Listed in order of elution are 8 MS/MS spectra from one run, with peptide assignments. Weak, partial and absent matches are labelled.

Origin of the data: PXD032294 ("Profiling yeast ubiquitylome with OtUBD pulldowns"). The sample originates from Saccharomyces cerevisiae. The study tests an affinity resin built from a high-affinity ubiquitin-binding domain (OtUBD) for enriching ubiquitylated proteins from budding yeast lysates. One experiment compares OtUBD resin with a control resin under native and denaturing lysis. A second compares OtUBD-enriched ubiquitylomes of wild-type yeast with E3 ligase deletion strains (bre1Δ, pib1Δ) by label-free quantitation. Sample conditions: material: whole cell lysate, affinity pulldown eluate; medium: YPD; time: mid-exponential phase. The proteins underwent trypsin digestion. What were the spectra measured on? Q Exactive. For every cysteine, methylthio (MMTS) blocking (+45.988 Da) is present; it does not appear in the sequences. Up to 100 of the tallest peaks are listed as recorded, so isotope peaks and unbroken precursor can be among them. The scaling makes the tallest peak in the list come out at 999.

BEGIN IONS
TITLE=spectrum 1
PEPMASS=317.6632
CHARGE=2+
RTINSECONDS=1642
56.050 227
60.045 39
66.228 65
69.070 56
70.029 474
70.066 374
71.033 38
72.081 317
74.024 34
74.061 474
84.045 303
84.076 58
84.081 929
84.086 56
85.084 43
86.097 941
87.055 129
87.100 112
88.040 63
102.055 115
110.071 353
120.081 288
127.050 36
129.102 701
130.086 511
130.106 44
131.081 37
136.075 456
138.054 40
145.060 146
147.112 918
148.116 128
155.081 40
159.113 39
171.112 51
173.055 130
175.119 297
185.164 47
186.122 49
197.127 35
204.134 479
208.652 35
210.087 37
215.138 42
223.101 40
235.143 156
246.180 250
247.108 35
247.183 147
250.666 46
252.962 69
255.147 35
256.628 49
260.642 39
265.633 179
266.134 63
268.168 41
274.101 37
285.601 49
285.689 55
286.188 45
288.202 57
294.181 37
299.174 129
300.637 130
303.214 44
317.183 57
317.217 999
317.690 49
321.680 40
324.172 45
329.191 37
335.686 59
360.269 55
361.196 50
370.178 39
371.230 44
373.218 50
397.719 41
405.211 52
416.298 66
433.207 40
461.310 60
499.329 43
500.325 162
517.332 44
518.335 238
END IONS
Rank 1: unidentified

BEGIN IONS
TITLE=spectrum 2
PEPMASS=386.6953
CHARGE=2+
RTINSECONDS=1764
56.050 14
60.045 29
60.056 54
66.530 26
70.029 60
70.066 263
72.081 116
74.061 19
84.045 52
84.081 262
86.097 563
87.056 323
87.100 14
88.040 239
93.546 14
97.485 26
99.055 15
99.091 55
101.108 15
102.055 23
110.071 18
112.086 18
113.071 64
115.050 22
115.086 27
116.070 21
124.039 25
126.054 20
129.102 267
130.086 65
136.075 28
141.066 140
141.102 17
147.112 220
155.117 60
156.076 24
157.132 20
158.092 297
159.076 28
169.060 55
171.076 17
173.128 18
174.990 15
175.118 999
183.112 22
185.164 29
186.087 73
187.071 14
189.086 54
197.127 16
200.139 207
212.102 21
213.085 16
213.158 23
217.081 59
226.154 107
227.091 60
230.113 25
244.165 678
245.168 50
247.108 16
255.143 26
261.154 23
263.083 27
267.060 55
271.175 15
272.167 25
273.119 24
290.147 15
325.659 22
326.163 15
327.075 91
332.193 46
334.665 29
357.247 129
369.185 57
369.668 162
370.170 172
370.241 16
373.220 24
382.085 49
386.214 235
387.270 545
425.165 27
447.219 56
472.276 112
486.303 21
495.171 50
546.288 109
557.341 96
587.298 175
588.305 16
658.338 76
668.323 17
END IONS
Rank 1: GQDVEPK (30%)
What each peak is: 70.066 Imm-P, 72.081 Imm-V, 84.045 Imm-E-H2O, 84.081 Imm-K-NH3, 88.040 Imm-D, 101.108 Imm-K, 102.055 Imm-E, 129.102 y1-H2O, 130.086 y1-NH3, 147.112 y1, 158.092 a2, 169.060 b2-NH3, 186.087 b2, 226.154 y2-H2O, 244.165 y2, 245.168 y2 M+1, 273.119 a3, 472.276 y4, 587.298 y5, 588.305 y5 M+1

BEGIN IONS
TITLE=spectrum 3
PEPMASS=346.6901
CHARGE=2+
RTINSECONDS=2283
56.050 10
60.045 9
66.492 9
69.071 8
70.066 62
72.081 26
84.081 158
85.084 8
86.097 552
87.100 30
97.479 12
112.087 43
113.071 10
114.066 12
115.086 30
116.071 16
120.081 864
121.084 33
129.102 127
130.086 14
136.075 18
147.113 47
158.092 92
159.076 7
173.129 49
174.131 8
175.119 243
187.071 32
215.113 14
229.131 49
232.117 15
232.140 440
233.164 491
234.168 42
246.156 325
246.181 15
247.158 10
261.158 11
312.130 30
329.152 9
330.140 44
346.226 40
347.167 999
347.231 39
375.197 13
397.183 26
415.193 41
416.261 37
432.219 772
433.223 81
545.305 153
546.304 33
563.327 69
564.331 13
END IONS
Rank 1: unknown

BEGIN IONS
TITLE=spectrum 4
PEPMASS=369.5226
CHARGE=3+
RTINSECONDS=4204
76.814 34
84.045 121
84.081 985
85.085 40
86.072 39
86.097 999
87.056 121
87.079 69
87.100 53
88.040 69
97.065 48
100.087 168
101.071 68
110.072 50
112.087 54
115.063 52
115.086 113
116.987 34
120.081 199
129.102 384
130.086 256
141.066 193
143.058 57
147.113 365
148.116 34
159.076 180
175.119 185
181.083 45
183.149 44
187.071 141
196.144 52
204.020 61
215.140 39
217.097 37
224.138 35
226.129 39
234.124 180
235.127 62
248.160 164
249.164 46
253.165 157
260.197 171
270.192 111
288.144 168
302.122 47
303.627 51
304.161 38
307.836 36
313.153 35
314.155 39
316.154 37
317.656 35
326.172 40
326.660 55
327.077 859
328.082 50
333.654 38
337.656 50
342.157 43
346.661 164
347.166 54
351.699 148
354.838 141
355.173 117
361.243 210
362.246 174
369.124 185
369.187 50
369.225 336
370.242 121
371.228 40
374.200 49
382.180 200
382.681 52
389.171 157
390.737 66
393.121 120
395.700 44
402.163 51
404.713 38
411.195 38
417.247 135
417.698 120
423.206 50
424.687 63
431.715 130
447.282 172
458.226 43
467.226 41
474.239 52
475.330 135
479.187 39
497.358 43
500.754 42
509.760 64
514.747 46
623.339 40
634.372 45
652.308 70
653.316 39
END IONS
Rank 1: not identified

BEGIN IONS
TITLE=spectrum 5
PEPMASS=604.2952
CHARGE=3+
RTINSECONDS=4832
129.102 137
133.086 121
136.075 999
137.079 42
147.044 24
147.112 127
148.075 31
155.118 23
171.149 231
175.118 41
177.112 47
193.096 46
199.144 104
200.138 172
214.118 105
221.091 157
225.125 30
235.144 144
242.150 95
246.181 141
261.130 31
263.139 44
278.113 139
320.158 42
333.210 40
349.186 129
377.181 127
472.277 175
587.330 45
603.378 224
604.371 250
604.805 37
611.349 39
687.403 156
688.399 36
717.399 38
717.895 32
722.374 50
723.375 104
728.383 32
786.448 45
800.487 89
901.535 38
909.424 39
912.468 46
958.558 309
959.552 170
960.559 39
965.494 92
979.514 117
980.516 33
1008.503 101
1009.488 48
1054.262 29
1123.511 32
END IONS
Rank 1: unknown

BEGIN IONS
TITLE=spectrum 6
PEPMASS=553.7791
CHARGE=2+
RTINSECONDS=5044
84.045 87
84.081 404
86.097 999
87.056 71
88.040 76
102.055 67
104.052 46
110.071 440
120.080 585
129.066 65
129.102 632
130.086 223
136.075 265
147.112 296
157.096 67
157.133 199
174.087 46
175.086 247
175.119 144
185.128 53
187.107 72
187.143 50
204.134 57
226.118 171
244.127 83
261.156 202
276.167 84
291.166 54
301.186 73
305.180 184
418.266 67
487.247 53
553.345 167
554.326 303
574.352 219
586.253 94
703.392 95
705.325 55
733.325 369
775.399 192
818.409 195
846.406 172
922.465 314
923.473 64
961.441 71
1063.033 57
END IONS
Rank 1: TSTPTMNLNK (45%)
What each peak is: 84.081 Imm-K-NH3, 86.097 Imm-L/I, 87.056 Imm-N, 104.052 Imm-M, 129.102 y1-H2O, 130.086 y1-NH3, 147.112 y1, 244.127 y2-NH3, 261.156 y2, 705.325 a7, 733.325 b7, 818.409 a8, 846.406 b8

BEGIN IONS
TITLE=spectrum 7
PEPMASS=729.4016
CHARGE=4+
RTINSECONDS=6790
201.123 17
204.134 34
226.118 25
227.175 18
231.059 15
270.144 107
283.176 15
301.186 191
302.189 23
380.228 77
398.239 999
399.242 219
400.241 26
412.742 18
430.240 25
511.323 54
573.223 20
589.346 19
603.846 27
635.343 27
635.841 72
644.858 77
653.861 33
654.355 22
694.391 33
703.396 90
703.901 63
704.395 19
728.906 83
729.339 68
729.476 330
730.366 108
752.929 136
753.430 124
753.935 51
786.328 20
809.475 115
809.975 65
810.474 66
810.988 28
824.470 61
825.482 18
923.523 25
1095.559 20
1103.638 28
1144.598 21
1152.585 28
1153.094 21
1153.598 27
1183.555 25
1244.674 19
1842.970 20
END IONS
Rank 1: unknown

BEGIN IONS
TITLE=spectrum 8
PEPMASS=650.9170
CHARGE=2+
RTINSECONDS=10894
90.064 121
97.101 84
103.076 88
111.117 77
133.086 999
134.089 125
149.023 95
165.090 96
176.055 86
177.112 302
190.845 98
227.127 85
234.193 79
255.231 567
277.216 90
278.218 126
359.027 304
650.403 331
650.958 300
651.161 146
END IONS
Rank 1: no reliable match